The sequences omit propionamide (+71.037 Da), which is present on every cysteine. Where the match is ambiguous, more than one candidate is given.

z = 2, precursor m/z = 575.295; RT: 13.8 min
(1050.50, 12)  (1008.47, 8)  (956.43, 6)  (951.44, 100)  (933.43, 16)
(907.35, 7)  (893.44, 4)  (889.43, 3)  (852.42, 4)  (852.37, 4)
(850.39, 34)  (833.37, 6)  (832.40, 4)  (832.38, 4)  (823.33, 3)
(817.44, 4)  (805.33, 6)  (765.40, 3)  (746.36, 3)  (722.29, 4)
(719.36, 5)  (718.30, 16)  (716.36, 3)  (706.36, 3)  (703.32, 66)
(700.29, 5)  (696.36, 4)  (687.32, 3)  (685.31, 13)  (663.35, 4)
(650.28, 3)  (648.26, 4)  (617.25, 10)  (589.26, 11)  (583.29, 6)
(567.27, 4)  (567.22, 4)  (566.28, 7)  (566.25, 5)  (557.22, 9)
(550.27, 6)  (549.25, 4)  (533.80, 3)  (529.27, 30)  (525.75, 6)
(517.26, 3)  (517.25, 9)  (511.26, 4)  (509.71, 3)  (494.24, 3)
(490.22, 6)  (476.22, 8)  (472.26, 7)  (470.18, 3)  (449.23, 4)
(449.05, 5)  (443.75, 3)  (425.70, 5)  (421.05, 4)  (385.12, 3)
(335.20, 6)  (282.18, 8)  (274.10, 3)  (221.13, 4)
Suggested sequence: VVTFCGHTSK (99%)
Calculated monoisotopic mass: 1148.5648 Da
Share of listed intensity explained: 61%
Backbone bonds with an ion: 7 of 9
Source protein: Complement C1q subcomponent subunit C (C1QC, P02747)
Residues: 189-198
Assigned peaks: b3-H2O at 282.18; y3 at 335.20; y7++ at 425.70; internal CGHT at 470.18; y4 at 472.26; y8++ at 476.22; y5-H2O at 511.26; y9-NH3++ at 517.25; y9++ at 525.75; y5 at 529.27; p-H2O++ at 566.28; y6-H2O at 685.31; y6 at 703.32; y7-H2O at 832.38; y7-NH3 at 833.37; y7 at 850.39; y8-H2O at 933.43; y8 at 951.44; y9 at 1050.50

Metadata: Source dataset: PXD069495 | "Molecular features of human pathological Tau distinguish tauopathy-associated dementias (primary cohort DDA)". The analysed material came from Homo sapiens. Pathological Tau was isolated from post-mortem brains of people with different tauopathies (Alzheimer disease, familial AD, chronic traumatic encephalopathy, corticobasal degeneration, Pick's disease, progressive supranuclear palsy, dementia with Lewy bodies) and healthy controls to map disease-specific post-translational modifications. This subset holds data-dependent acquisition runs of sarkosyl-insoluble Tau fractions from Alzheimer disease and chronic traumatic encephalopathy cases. Sample details: material: cerebral cortex; clinical group: chronic traumatic encephalopathy; extract: sarkosyl-insoluble fraction. Protein digestion was performed with trypsin. Measurements were performed with timsTOF Pro as the instrument.